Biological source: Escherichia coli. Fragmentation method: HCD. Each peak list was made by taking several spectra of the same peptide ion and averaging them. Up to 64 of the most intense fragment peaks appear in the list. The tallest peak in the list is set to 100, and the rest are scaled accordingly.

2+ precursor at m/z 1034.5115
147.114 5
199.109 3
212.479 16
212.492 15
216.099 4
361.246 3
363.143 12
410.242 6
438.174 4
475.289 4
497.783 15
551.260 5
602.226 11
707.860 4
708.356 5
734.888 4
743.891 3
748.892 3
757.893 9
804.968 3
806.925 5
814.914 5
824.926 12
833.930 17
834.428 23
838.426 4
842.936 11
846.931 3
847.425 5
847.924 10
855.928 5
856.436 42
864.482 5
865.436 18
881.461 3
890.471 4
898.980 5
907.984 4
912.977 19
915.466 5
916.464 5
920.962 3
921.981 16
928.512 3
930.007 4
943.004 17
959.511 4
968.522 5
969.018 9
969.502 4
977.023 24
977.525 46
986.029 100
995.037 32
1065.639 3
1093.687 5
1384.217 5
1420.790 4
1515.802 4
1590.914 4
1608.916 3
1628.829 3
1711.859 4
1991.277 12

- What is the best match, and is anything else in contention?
  - NEHGLHARPGT[Phospho]MLVNTIK, probability 0.90
- NEHGLHARPGTMLVNT[Phospho]IK, probability 0.10
Positional isomers that this scan does not fully resolve.

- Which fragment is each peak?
  147.114: y1, 216.099: a2, 361.246: y3, 363.143: b3-H2O, 438.174: b4, 475.289: y4, 551.260: b5, 806.925: y14-H2O^2, 855.928: b16-H3PO4^2, 912.977: y16^2, 915.466: b8, 928.512: y17-H3PO4^2

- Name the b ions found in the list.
  b4, b5 and b8.